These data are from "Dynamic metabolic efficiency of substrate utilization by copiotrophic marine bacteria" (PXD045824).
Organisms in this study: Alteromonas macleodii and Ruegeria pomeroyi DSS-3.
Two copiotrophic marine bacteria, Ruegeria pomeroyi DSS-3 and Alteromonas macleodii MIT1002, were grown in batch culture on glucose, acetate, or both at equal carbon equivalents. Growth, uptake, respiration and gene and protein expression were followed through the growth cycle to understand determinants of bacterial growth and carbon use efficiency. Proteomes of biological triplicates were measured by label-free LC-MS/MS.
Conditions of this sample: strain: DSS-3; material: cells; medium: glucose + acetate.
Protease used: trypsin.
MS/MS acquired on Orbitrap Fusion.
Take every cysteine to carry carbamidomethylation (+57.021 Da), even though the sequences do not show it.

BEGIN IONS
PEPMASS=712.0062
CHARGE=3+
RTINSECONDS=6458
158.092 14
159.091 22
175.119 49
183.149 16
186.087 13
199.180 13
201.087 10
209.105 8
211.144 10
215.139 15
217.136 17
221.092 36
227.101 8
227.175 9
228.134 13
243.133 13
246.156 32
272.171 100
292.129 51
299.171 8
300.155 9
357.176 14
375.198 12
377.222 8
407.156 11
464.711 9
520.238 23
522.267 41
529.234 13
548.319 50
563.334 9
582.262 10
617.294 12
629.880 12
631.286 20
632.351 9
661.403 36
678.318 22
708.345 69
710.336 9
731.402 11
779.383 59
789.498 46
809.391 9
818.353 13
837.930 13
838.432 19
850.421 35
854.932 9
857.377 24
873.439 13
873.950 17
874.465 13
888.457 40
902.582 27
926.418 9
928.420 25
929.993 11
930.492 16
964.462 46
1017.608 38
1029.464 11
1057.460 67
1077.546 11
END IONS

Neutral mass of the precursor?
The m/z less the proton mass (1.00728), all multiplied by 3, is 2132.997 Da.

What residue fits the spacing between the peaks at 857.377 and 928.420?
The gap comes to 71.043. The residue that fits is alanine (A), residue mass 71.037.

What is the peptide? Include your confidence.
MLDRDPEAELNAAWFEAR
Estimated confidence: almost certain

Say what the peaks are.
y1-17 (158.092), W immonium (159.091), y1 (175.119), int NA (186.087), int EA (201.087), int EL-28 (215.139), a2 (217.136), int PE (227.101), int LN (228.134), int EL (243.133), y2 (246.156), int LNA (299.171), int ELN (357.176), y3 (375.198), b8^2 (464.711), y4 (522.267), b9^2 (529.234), b5 (631.286), b12^2 (678.318), y5 (708.345), y6 (779.383), y7 (850.421), b7 (857.377), b8 (928.420), y8 (964.462), a9 (1029.464), b9 (1057.460), y9 (1077.546)
Apparently also in the isolation window: YGALDIKLPYLR (2+), giving b2 (221.092), b3 (292.129), b5 (520.238), y4 (548.319), y5 (661.403), y6 (789.498), y7 (902.582), y8 (1017.608)